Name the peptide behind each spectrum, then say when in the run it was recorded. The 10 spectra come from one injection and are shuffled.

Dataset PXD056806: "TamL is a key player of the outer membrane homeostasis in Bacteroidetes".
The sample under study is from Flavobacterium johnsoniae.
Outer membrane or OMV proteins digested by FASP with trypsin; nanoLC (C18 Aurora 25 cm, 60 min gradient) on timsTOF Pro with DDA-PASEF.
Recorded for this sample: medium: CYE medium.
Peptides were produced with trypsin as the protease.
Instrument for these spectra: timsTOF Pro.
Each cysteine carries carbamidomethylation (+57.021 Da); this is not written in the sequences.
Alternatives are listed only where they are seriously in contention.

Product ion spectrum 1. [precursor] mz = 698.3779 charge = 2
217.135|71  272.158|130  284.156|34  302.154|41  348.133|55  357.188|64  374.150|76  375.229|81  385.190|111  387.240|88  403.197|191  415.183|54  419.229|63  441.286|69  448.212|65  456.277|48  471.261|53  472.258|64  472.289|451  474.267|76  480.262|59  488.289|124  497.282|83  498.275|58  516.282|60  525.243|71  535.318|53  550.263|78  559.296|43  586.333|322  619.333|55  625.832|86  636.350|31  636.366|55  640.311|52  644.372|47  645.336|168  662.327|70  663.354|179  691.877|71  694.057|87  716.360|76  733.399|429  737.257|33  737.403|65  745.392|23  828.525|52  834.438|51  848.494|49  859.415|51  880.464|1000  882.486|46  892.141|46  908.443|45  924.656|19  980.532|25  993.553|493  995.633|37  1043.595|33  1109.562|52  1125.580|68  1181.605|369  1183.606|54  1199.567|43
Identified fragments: b3 (272.16), internal LGM (302.15), y3 (375.23), b4-H2O (385.19), b4 (403.20), y4 (472.29), a5 (488.29), y8^2 (497.28), b5-H2O (498.28), b5 (516.28), y5 (586.33), b6-H2O (645.34), b6 (663.35), y6-NH3 (716.36), y6 (733.40), y7 (880.46), y8 (993.55), y10 (1181.61)
Plausible peptides:
1) TLGMLFFNPSLR	99%
RT: 79.0 min

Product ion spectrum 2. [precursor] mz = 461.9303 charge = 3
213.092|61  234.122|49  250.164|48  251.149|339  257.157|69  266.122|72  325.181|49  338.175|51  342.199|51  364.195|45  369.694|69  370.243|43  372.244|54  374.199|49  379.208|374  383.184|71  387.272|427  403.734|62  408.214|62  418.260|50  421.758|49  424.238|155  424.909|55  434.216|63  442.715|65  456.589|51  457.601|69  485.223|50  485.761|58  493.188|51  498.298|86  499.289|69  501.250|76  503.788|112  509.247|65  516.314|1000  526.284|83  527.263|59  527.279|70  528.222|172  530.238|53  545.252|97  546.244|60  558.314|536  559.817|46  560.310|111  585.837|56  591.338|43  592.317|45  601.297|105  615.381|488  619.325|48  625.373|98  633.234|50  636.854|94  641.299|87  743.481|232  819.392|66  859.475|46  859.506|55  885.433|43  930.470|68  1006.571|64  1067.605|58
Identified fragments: b2 (251.15), y2-NH3 (257.16), internal VEI (342.20), y3-NH3 (370.24), y6^2 (372.24), b3 (379.21), y3 (387.27), y10^3 (424.24), y4-H2O (498.30), y4-NH3 (499.29), b4-NH3 (509.25), y4 (516.31), b4 (526.28), internal HQFD (528.22), y9-H2O^2 (558.31), y5 (615.38), b5 (641.30), y6 (743.48)
Plausible peptides:
1) LHQFDKVEIVR	99%
RT: 36.4 min

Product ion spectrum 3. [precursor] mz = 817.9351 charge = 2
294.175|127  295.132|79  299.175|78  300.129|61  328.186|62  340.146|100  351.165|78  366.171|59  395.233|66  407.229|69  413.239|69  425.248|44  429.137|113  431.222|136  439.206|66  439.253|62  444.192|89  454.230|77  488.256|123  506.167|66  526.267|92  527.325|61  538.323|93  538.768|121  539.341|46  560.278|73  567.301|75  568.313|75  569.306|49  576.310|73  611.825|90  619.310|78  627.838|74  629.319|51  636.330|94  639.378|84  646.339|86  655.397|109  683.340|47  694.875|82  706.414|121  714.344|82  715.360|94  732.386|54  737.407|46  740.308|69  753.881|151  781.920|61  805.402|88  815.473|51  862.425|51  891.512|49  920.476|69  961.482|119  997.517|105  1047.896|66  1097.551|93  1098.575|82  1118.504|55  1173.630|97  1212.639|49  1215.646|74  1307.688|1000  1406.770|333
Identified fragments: b3 (328.19), y3 (407.23), internal PITT (413.24), b5 (538.32), y5 (619.31), b6 (639.38), y12-H2O^2 (694.88), y6-NH3 (715.36), y6 (732.39), y9 (1097.55), y11 (1307.69), y12 (1406.77)
Plausible peptides:
1) LDVPITTYLPDYPK	99%
RT: 75.4 min

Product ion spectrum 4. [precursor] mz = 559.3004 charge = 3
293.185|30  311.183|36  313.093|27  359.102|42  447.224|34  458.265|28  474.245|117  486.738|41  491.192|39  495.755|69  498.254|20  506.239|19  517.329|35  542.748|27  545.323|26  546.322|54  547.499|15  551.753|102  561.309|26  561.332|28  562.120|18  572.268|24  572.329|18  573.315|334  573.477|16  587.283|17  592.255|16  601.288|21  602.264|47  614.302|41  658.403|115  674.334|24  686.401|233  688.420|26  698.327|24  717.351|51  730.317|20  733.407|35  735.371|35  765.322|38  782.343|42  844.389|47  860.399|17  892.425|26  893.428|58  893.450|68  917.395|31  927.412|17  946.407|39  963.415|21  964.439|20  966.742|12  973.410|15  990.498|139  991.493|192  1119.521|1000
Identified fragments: b3 (311.18), y7^2 (447.22), internal SEKL (458.27), b4 (474.25), y8-H2O^2 (486.74), y8^2 (495.76), y4 (517.33), a5 (545.32), b5 (573.32), internal PCSEK (602.26), a6 (658.40), b6 (686.40), y6 (733.41), y7 (893.45), y8 (990.50)
Plausible peptides:
1) GRPYVIPCSEKLEK	99%
RT: 31.9 min

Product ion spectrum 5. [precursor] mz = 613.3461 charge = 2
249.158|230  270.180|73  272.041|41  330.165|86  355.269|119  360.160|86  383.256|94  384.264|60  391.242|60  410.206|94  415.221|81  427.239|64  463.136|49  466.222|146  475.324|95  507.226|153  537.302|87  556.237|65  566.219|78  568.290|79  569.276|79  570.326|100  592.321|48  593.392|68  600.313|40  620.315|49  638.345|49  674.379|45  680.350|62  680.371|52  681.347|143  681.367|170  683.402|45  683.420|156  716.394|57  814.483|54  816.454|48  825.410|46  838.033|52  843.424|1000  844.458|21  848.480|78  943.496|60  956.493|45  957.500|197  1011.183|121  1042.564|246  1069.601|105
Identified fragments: b3 (270.18), internal LTD (330.17), y4 (466.22), y6 (680.37), y7-H2O (825.41), y7 (843.42), y8 (956.49), y9 (1069.60)
Plausible peptides:
1) GVLIYLTDFGK	99%
RT: 76.7 min

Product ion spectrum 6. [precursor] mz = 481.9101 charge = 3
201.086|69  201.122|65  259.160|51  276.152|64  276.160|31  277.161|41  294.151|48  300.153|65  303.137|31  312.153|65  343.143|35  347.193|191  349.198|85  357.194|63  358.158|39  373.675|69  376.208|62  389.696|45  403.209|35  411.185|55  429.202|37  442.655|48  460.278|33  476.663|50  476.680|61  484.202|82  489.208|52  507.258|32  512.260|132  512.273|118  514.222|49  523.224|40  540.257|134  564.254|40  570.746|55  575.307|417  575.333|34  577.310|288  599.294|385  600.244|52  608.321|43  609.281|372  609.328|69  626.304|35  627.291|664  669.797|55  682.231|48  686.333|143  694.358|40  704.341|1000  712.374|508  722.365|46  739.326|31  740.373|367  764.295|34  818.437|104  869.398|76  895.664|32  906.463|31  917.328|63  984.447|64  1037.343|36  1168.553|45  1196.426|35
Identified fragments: internal AE (201.09), internal SI (201.12), y2 (276.15), internal DLA (300.15), y3 (347.19), a3 (349.20), internal IED (358.16), y4 (460.28), b8-NH3^2 (484.20), a4 (512.26), b4-NH3 (523.22), b4 (540.26), y5 (575.31), a5 (599.29), b5-H2O (609.28), b5 (627.29), y6-H2O (686.33), y6 (704.34), a6 (712.37), b6-H2O (722.37), b6 (740.37), b7 (869.40), b8 (984.45), b10 (1168.55)
Plausible peptides:
1) YRGYSIEDLAEK	99%
RT: 47.1 min

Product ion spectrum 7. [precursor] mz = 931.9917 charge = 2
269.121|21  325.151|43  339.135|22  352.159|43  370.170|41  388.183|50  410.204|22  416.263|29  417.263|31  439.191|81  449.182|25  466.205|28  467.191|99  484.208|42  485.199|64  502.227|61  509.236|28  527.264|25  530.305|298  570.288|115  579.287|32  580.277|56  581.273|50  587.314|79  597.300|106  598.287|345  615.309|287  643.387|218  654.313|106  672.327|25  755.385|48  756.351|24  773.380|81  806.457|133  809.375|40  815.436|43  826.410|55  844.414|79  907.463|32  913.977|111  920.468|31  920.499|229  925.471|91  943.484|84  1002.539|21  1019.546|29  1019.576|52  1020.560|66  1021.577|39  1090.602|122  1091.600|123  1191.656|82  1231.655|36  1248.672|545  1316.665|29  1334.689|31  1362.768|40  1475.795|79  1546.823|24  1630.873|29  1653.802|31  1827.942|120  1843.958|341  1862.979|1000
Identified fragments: b5-H2O (370.17), b5 (388.18), y3 (416.26), b6-H2O (484.21), b6-NH3 (485.20), b6 (502.23), y4 (530.31), y10-H2O^2 (587.31), b7-H2O (597.30), b7-NH3 (598.29), b7 (615.31), y5 (643.39), b8-H2O (654.31), b8 (672.33), b9-NH3 (756.35), b9 (773.38), y6 (806.46), y15-H2O^2 (815.44), b10-H2O (826.41), b10 (844.41), y7 (920.50), b11-H2O (925.47), b11 (943.48), y8-NH3 (1002.54), y8 (1019.58), y9 (1090.60), y9 isotope (1091.60), y10 (1191.66), y11-NH3 (1231.66), y11 (1248.67), b14-NH3 (1316.67), y13 (1475.80), y14 (1546.82), y15-NH3 (1630.87), precursor (1862.98)
Plausible peptides:
1) GASTANIGTAVNYINQIR	99%
RT: 71.5 min

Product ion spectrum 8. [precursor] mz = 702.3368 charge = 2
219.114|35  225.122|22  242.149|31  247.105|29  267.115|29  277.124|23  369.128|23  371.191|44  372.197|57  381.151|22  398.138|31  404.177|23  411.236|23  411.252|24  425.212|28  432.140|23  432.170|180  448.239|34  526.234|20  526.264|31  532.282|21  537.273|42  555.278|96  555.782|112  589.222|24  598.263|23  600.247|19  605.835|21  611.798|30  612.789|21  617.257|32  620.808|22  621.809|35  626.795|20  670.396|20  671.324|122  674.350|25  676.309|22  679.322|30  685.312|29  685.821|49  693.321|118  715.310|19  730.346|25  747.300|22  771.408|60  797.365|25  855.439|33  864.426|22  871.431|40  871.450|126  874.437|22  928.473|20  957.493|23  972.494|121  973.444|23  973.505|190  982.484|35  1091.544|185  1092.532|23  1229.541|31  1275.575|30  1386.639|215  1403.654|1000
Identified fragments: a2 (267.12), a3 (404.18), y3 (411.25), b3 (432.17), y9^2 (555.28), y9^2 isotope (555.78), y10-H2O^2 (611.80), y10^2 (620.81), y5 (671.32), precursor-H2O^2 (693.32), b6-H2O (715.31), y7 (871.45), y8 (972.49), y9-H2O (1091.54), y9-NH3 (1092.53), b10 (1229.54), precursor (1403.65)
Plausible peptides:
1) YMHTTVEMVHR	99%
RT: 21.8 min

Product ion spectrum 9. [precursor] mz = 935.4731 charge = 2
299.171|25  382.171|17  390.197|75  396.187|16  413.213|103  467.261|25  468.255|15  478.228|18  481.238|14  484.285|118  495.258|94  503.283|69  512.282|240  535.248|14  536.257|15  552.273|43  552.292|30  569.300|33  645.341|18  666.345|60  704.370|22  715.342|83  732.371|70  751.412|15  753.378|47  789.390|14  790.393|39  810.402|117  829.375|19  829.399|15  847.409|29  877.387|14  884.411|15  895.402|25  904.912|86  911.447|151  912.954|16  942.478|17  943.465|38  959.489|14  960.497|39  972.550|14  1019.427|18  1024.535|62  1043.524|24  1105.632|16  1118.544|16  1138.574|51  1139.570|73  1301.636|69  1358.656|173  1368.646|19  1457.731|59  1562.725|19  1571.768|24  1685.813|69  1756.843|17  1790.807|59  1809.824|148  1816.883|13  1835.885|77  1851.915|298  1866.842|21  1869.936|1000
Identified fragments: b3 (299.17), y3 (390.20), b4-NH3 (396.19), b4 (413.21), internal SYLN (478.23), a5 (484.29), b5-NH3 (495.26), y4 (503.28), b5 (512.28), b6-NH3 (552.27), b6 (569.30), y5 (666.35), a7 (704.37), b7-NH3 (715.34), b7 (732.37), y6 (753.38), y7 (810.40), b8-NH3 (829.38), y8 (911.45), b9-NH3 (942.48), b9 (959.49), y9 (1024.54), b10-NH3 (1043.52), y10 (1138.57), y11 (1301.64), y12 (1358.66), y13 (1457.73), y14 (1571.77), y15 (1685.81), y16 (1756.84), precursor (1869.94)
Plausible peptides:
1) LANNVGYNLTGSYLNEK	99%
RT: 60.0 min

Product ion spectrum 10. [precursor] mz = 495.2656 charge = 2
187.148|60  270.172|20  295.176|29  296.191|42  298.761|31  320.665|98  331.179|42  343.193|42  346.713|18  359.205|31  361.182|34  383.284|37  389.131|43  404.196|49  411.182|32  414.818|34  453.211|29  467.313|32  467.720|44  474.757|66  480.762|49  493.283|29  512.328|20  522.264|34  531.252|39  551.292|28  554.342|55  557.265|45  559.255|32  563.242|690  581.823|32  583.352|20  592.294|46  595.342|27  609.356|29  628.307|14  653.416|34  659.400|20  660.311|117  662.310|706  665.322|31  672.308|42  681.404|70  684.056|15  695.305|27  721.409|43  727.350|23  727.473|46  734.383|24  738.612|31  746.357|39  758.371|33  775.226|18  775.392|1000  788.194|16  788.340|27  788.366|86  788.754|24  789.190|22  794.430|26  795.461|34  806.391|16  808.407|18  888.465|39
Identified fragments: y3 (361.18), internal SDDA (389.13), y5 (563.24), y6 (662.31), y7-NH3 (758.37), y7 (775.39)
Plausible peptides:
1) TIIVSDDAR	99%
RT: 24.3 min